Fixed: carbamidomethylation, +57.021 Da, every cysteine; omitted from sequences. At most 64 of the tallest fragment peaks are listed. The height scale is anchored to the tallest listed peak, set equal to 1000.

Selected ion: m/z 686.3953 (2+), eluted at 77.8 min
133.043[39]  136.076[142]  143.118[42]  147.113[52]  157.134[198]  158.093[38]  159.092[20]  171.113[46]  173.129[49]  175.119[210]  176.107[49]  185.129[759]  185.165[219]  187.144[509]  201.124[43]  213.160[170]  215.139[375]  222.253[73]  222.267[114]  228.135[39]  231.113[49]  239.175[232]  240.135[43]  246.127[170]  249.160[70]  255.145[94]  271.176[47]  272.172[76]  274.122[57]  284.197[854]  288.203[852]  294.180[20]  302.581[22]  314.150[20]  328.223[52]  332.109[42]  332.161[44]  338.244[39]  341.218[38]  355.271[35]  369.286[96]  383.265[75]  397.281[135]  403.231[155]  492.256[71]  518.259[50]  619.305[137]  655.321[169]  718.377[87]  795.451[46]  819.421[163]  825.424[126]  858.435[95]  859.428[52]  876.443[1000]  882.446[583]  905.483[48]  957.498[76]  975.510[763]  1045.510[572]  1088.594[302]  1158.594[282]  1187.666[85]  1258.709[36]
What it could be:
1. IAVIVGTVTDDIR (prob. 99%)
Formula: C60H106N16O20 | Monoisotopic mass: 1370.7769 Da | Backbone bonds with an ion: 12 of 12 | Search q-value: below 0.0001 | Protein match: 60S ribosomal protein L18-2 (KK1_010439, A0A151TW03) | Location: 78-90 | Observed mass: 1370.776 Da | Residues whose order the peaks leave open: none
Explained peaks:
y1 +R	175.119
y2 +I	288.203
y3 +D	403.231
y4 +D	518.259
y5 +T	619.305
y6 +V	718.377
y7 +T	819.421
y8 +G	876.443
y9 +V	975.510
y10 +I	1088.594
y11 +V	1187.666
y12 +A	1258.709
b2 +IA	185.129
b3 +V	284.197
b4 +I	397.281
y1-NH3	158.093
y2-NH3	271.176
y8-H2O	858.435
y9-H2O	957.498
a2	157.134
a4	369.286
internal-AV-CO	143.118
internal-AV	171.113
internal-TV-CO	173.129
internal-VI-CO	185.165
internal-TV	201.124
internal-VI	213.160
internal-TDD	332.109
internal-AVIV	383.265
Likely also present: TLLYGGIYGYPR, charge 2, m/z 686.87; its peaks: b2 215.139, y2 272.172, b3 328.223, y4 492.256, y5 655.321, y7 825.424, y8 882.446, y9 1045.510, y10 1158.594

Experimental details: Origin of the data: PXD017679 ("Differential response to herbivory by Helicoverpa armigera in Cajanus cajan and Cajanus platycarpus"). Material from Cajanus cajan was analysed. Conditions of this sample: material: leaf. The proteins had been digested by trypsin. The data come from Q Exactive HF.